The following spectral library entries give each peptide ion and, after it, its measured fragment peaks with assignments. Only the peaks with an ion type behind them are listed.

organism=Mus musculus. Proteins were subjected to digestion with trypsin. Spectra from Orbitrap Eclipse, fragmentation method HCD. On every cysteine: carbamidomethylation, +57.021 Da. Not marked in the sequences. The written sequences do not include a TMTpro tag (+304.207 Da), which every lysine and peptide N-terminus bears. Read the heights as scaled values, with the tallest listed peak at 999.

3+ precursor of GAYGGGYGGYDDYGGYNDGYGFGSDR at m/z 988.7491
m/z 136.076; rel 999; annotation immonium Y
m/z 158.092; rel 43; annotation y1-NH3
m/z 175.119; rel 235; annotation y1
m/z 193.097; rel 202; annotation internal YG-CO
m/z 221.092; rel 92; annotation internal YG
m/z 278.114; rel 87; annotation internal YN
m/z 305.215; rel 52; annotation whole tag
m/z 336.119; rel 39; annotation internal GYD
m/z 362.236; rel 121; annotation b1
m/z 377.177; rel 47; annotation y3
m/z 393.140; rel 55; annotation internal YND
m/z 405.277; rel 68; annotation a2
m/z 417.173; rel 42; annotation y4-NH3
m/z 433.273; rel 203; annotation b2
m/z 434.199; rel 105; annotation y4
m/z 568.342; rel 64; annotation a3
m/z 596.336; rel 147; annotation b3
m/z 638.289; rel 226; annotation y6
m/z 653.357; rel 97; annotation b4
m/z 710.378; rel 88; annotation b5
m/z 767.400; rel 332; annotation b6
m/z 858.373; rel 231; annotation y8
m/z 902.468; rel 86; annotation a7
m/z 930.462; rel 152; annotation b7
m/z 973.400; rel 46; annotation y9
m/z 1044.506; rel 100; annotation b9
m/z 1087.440; rel 76; annotation y10
m/z 1364.549; rel 97; annotation y13
P(correct): 0.99

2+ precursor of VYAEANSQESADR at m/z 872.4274
m/z 136.075; rel 75; annotation immonium Y
m/z 158.092; rel 140; annotation y1-NH3
m/z 175.119; rel 999; annotation y1
m/z 201.087; rel 83; annotation internal AE
m/z 216.098; rel 94; annotation internal SQ
m/z 273.119; rel 131; annotation y2-NH3
m/z 305.214; rel 246; annotation whole tag
m/z 376.287; rel 246; annotation a1
m/z 404.282; rel 361; annotation b1
m/z 431.189; rel 124; annotation y4-NH3
m/z 448.214; rel 226; annotation y4
m/z 567.346; rel 177; annotation b2
m/z 638.382; rel 111; annotation b3
m/z 767.425; rel 221; annotation b4
m/z 792.350; rel 77; annotation y7
m/z 838.460; rel 119; annotation b5
m/z 906.393; rel 82; annotation y8
m/z 977.426; rel 235; annotation y9
m/z 1340.566; rel 182; annotation y12
P(correct): 0.99